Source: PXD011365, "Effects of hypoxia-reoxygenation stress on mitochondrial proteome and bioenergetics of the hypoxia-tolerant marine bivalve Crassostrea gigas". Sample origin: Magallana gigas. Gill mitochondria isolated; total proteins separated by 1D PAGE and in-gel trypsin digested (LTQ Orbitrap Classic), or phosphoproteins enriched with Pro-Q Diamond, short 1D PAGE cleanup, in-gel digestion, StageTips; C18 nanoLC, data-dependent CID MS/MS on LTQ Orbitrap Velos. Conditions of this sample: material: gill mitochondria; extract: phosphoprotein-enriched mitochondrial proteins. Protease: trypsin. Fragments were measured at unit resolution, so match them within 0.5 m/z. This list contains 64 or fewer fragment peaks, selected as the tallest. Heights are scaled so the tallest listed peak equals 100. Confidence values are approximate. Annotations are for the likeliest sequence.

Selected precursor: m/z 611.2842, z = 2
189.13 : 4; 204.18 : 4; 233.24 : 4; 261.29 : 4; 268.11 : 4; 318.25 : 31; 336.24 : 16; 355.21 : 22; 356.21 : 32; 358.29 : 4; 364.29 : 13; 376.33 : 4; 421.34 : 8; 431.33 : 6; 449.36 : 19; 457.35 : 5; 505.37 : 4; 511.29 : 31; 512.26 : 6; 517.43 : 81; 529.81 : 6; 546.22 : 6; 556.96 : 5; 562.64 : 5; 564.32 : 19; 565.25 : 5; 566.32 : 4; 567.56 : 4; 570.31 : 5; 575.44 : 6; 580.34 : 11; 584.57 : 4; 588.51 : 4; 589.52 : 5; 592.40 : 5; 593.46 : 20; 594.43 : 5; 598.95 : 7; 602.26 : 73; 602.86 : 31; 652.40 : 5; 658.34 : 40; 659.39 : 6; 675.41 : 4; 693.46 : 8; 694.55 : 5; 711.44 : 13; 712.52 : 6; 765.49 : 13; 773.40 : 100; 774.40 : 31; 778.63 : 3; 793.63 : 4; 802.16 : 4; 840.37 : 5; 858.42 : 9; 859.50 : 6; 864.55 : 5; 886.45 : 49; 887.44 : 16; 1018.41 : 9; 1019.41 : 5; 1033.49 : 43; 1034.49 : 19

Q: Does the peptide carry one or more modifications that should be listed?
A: Reportable modification: yes; carbamidomethylation on C8.

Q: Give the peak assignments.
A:
204.18,y2
364.29,y3
511.29,y4
658.34,y5
773.40,y6
886.45,y7
1033.49,y8
517.43,y8²⁺
189.13,b2
336.24,b3
449.36,b4
564.32,b5
711.44,b6
858.42,b7
1018.41,b8
318.25,b3-H2O
431.33,b4-H2O
546.22,b5-H2O
693.46,b6-H2O
840.37,b7-H2O
421.34,a4
602.26,precursor-H2O²⁺
512.26,y4 13C
565.25,b5 13C
659.39,y5 13C
694.55,b6-H2O 13C
712.52,b6 13C
774.40,y6 13C
859.50,b7 13C
887.44,y7 13C
1019.41,b8 13C
1034.49,y8 13C

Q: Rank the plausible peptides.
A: STFLDFFC(cam)GK
Est. probability: 99%

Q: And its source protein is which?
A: Alanine--tRNA ligase (A0A8W8HN56), residues 42 to 51; number of other genes with the same peptide: 1.